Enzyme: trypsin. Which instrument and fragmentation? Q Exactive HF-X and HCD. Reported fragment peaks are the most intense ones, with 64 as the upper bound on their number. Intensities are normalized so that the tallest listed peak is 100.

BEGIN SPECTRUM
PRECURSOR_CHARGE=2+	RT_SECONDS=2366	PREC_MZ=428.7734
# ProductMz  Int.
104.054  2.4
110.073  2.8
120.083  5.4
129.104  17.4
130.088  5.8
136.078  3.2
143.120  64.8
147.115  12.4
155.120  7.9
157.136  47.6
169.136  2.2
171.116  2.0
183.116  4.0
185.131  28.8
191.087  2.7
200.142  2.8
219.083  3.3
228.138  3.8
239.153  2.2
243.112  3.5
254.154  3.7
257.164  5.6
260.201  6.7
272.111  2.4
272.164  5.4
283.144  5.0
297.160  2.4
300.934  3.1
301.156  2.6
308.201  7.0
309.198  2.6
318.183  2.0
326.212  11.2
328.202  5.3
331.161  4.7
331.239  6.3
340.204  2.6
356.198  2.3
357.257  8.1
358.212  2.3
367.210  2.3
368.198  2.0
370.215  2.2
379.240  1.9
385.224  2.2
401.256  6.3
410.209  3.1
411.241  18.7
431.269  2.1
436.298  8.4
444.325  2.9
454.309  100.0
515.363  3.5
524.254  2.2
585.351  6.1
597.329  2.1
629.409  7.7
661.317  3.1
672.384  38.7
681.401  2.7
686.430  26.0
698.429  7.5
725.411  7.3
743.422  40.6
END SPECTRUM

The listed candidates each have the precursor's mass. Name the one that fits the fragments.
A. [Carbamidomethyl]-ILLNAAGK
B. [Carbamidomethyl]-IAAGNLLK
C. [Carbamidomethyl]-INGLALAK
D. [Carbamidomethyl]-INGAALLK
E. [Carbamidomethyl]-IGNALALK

E, i.e. [Carbamidomethyl]-IGNALALK.

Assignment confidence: 90%
Fragment matches:
129.104 y1-H2O
130.088 y1-NH3
143.120 a1
147.115 y1
171.116 b1
200.142 a2
228.138 b2
243.112 internal GNA
260.201 y2
331.239 y3
356.198 internal GNAL
370.215 internal NALA
444.325 y4
515.363 y5
629.409 y6
686.430 y7